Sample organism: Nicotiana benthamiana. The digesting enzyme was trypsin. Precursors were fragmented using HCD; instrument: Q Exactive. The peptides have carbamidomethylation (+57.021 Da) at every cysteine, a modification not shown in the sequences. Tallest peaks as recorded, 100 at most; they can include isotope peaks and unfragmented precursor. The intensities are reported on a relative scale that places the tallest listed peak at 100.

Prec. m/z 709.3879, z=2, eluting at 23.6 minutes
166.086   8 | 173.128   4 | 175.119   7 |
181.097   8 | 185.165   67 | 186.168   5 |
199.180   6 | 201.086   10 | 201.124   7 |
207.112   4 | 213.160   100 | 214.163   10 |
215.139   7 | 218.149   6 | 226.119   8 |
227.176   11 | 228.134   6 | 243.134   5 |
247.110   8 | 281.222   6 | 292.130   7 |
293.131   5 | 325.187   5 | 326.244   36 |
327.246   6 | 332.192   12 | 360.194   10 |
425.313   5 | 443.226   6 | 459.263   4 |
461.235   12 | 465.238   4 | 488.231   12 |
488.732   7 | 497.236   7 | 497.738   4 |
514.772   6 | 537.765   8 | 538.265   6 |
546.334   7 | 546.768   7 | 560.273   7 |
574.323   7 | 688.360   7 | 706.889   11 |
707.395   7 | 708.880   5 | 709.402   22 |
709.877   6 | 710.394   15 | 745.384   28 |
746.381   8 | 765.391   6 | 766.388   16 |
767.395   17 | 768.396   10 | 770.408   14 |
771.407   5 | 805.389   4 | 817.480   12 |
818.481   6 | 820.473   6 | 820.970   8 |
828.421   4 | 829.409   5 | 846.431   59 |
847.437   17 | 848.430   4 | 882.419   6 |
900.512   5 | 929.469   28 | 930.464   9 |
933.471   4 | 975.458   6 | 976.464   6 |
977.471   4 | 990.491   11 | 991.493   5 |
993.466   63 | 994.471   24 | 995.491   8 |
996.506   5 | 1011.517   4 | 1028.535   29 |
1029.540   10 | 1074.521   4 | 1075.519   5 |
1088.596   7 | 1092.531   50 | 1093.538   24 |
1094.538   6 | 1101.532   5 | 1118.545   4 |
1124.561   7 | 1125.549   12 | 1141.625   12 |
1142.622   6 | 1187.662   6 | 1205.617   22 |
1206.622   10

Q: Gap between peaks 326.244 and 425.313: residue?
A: The match is valine (V): gap 99.069, residue mass 99.068.

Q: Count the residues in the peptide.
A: Residues: 13.

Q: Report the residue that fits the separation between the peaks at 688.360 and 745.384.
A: The step is 57.024; glycine (G) has residue mass 57.021 and matches it.

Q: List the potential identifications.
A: VLIVM[Oxidation]TGNLENAK, probability 99%

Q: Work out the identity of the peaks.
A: 185.17 a2, 186.17 a2 isotope, 199.18 int. LI-CO, 201.12 y2-NH3, 213.16 b2, 214.16 b2 isotope, 215.14 int. LE-CO, 218.15 y2, 227.18 int. LI, 228.13 int. NL, 243.13 int. LE, 247.11 int. VM[Oxidation], 326.24 b3, 327.25 b3 isotope, 332.19 y3, 360.19 int. IVM[Oxidation], 425.31 b4, 443.23 y4-H2O, 461.24 y4, 465.24 y9-CH4SO++, 488.23 y9-H2O++, 488.73 y9-H2O++ isotope, 497.24 y9++, 497.74 y9++ isotope, 514.77 y10-CH4SO++, 537.77 y10-H2O++, 538.27 y10-H2O++ isotope, 546.77 y10++, 574.32 y5, 688.36 y6, 745.38 y7, 746.38 y7 isotope, 828.42 y8-H2O, 829.41 y8-NH3, 846.43 y8, 847.44 y8 isotope, 929.47 y9-CH4SO, 930.46 y9-CH4SO isotope, 975.46 y9-H2O, 976.46 y9-H2O isotope, 977.47 y9-H2O 2nd isotope, 993.47 y9, 994.47 y9 isotope, 1028.54 y10-CH4SO, 1029.54 y10-CH4SO isotope, 1074.52 y10-H2O, 1075.52 y10-H2O isotope, 1092.53 y10, 1093.54 y10 isotope, 1094.54 y10 2nd isotope, 1141.63 y11-CH4SO, 1142.62 y11-CH4SO isotope, 1205.62 y11, 1206.62 y11 isotope

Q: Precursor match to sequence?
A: That is an error of -2.4 ppm, since the calculated m/z is 709.3896.

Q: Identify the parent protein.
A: Protein DETOXIFICATION (LOC104212902, A0A1U7VFD9, Nicotiana sylvestris), residues 288 to 300; it is shared, with other genes numbering 2.